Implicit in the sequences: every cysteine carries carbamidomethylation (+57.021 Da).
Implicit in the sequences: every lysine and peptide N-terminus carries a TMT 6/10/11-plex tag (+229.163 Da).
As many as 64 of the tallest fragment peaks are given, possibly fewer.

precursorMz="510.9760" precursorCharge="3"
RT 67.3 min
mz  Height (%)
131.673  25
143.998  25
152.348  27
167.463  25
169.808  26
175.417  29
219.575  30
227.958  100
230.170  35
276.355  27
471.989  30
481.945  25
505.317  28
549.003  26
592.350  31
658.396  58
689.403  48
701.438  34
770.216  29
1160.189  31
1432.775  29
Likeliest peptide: LLDSAIPSEK, 90%
Modified residues: only the fixed ones | Formula: C63[13C]8H121N13[15N]2O21 | Calculated mass: 1529.9071 Da | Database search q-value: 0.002 | Source protein: Proteasome subunit alpha type-4 (Prosalpha3, P18053) | Taxon: Drosophila melanogaster | Neutral mass: 1529.906 Da | Order not shown by the fragments: L1-S4, A5-I6, E9-K10
Labelled peaks: 505.317 = y2; 592.350 = y3; 689.403 = y4; 658.396 = b4; 230.170 = whole tag

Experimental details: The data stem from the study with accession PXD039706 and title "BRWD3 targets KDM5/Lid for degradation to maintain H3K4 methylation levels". The material is from Drosophila melanogaster. Sample conditions: material: embryos; time: 18-24 h after egg laying; extract: anti-HA immunoprecipitation; mixed conditions: BRWD3-HA IP and Oregon-R control IP, 3 replicates each. Cleavage enzyme: trypsin. Instrument: Orbitrap Fusion (fragmentation by HCD).